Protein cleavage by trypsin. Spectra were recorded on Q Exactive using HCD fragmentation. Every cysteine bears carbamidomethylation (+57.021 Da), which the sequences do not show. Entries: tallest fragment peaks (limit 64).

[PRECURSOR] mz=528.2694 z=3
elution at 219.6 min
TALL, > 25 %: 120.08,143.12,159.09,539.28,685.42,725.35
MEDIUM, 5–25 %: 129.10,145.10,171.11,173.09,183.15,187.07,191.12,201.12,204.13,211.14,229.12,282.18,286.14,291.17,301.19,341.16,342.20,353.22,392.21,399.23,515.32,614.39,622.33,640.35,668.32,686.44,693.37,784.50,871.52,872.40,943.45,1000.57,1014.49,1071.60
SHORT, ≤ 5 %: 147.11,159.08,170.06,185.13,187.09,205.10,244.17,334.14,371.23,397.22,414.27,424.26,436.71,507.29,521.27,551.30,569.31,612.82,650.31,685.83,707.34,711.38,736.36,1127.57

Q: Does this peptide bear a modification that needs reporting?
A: No modifications to list.

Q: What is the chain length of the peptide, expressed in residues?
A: It contains 15 residues.

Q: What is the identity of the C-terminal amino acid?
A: Lysine [K].

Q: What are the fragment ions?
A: y1 = 147.11; y2 = 204.13; y3 = 291.17; y4 = 392.21; y5 = 539.28; y6 = 668.32; y7 = 725.35; y8 = 872.40; y8(2+) = 436.71; y9 = 943.45; y10 = 1014.49; y11 = 1127.57; y12(2+) = 612.82; b2 = 173.09; b5 = 569.31; b6 = 640.35; b7 = 711.38; y1-18 = 129.10; y5-18 = 521.27; y6-18 = 650.31; y7-18 = 707.34; b3-18 = 341.16; b5-18 = 551.30; b6-18 = 622.33; b7-18 = 693.37; a2 = 145.10; internal GE-28 = 159.08; internal PL-28 = 183.15; internal LA = 185.13; internal GE = 187.07; internal FG = 205.10; internal PL = 211.14; internal PLA = 282.18; internal FGE = 334.14; internal PLAA = 353.22; internal WPL = 397.22; imm. F = 120.08; imm. W = 159.09

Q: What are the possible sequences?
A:
1) ATWPLAAFGEFTSGK | high

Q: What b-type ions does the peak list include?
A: b2, b5, b6 and b7.

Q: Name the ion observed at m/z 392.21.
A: The annotation at m/z 392.21 is y4, which stands for the last 4 residues (TSGK), charge 1+.

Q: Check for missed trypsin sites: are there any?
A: None were missed.

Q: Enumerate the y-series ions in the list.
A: y1, y2, y3, y4, y5, y6, y7, y8, y9, y10, y11 and y12.